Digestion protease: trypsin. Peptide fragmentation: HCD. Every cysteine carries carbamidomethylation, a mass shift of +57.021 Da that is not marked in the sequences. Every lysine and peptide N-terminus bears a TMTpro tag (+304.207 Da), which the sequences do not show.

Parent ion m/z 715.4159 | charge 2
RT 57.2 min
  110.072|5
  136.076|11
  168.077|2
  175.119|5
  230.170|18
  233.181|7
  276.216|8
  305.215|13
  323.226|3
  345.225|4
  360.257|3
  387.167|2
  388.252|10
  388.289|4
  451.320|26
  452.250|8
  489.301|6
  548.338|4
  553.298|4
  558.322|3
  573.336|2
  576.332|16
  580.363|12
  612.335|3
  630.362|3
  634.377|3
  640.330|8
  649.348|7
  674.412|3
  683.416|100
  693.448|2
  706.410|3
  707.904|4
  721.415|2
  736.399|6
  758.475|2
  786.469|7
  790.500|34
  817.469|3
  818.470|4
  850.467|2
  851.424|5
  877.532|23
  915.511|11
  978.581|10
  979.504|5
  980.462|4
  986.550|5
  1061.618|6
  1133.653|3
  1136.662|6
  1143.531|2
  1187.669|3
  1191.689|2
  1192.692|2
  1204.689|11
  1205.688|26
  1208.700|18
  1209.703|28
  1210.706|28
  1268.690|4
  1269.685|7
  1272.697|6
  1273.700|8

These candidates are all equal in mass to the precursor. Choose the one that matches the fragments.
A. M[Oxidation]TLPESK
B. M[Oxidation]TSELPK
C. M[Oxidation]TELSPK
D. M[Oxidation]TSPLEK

Choice D, M[Oxidation]TSPLEK.

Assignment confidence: 99%
Fragment assignments:
  305.215 intact tag
  451.320 y1
  452.250 b1
  489.301 b2-CH4SO
  553.298 b2
  576.332 b3-CH4SO
  580.363 y2
  612.335 a3
  640.330 b3
  683.416 parent-CH4SO++
  693.448 y3
  706.410 parent-H2O++
  786.469 b5-CH4SO
  790.500 y4
  850.467 b5
  877.532 y5
  915.511 b6-CH4SO
  978.581 y6
  979.504 b6